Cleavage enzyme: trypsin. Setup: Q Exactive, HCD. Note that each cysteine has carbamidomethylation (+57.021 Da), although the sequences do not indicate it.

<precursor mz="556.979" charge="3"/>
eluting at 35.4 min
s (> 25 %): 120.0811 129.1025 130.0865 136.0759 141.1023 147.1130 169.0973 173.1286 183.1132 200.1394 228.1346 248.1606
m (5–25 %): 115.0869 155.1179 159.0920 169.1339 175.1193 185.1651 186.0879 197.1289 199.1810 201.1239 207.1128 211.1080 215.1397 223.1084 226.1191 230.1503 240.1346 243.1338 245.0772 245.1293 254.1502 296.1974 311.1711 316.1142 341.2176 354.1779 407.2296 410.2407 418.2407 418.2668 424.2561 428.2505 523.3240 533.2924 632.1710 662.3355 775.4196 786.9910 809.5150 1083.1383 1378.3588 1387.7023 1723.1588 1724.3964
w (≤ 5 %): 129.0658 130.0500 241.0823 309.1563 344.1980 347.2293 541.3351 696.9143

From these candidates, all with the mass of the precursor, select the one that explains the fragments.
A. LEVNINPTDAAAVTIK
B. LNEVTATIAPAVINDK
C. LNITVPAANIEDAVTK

Option: C; peptide: LNITVPAANIEDAVTK.

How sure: high, 99%
Peak annotations:
y1-H2O+: 129.1025
y1-NH3+: 130.0865
y1+: 147.1130
a2+: 200.1394
y4-NH3++: 201.1239
b2-NH3+: 211.1080
b2+: 228.1346
y2-H2O+: 230.1503
int PAA: 240.1346
y2+: 248.1606
int EDA: 316.1142
b3+: 341.2176
y3+: 347.2293
int PAAN: 354.1779
y4+: 418.2668
b4-H2O+: 424.2561
int NITV: 428.2505
b5-H2O+: 523.3240
y5+: 533.2924
b5+: 541.3351
y6+: 662.3355
y7+: 775.4196